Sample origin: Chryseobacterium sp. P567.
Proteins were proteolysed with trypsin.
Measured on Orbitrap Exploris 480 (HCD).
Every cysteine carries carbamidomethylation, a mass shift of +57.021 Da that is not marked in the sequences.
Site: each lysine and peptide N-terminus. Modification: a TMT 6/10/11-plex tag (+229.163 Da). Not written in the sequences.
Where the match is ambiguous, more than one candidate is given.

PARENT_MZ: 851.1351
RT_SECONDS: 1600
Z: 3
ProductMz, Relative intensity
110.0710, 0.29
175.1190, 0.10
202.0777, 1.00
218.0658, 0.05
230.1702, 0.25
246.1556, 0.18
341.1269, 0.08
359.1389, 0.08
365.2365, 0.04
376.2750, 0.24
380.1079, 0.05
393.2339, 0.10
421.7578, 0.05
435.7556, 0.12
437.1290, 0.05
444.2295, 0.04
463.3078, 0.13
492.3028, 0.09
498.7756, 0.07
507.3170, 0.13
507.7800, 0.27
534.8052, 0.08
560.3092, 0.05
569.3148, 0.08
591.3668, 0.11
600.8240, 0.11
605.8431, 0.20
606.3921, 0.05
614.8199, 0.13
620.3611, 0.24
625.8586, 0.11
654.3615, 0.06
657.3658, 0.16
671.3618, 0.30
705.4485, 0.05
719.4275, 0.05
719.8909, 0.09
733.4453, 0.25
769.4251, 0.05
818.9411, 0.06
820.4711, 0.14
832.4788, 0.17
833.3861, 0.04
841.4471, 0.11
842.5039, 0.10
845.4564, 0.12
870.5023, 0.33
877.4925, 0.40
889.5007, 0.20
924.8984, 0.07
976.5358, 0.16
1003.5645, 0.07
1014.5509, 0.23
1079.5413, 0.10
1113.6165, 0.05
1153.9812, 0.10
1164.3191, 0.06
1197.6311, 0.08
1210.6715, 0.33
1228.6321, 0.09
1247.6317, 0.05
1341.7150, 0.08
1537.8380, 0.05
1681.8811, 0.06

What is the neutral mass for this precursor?
It comes to 2550.383 Da, via (m/z − 1.00728) × 3.

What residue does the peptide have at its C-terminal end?
Lysine (K)

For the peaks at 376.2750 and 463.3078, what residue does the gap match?
The spacing of 87.0328 matches serine (S), whose residue mass is 87.0320.

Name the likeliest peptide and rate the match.
1. YVQIHPTCIPVHGTQQSK	0.99

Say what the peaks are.
376.2750  y1
463.3078  y2
591.3668  y3
719.4275  y4
820.4711  y5
877.4925  y6
1014.5509  y7
507.7800  y7^2+
1113.6165  y8
1210.6715  y9
605.8431  y9^2+
1681.8811  y13
841.4471  y13^2+
393.2339  b1
492.3028  b2
620.3611  b3
733.4453  b4
870.5023  b5
435.7556  b5^2+
534.8052  b7^2+
1228.6321  b8
614.8199  b8^2+
1341.7150  b9
671.3618  b9^2+
719.8909  b10^2+
1537.8380  b11
769.4251  b11^2+
498.7756  y7-H2O^2+
365.2365  a1
705.4485  a4
842.5039  a5
845.4564  precursor-NH3^3+
341.1269  internal PTC-H2O
359.1389  internal PTC
110.0710  H immonium
230.1702  tag ion

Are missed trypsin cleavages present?
None present.

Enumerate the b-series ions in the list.
b1, b2, b3, b4, b5, b7, b8, b9, b10 and b11.

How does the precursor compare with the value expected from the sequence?
The calculated m/z comes out at 851.1334, for an error of +2.0 ppm.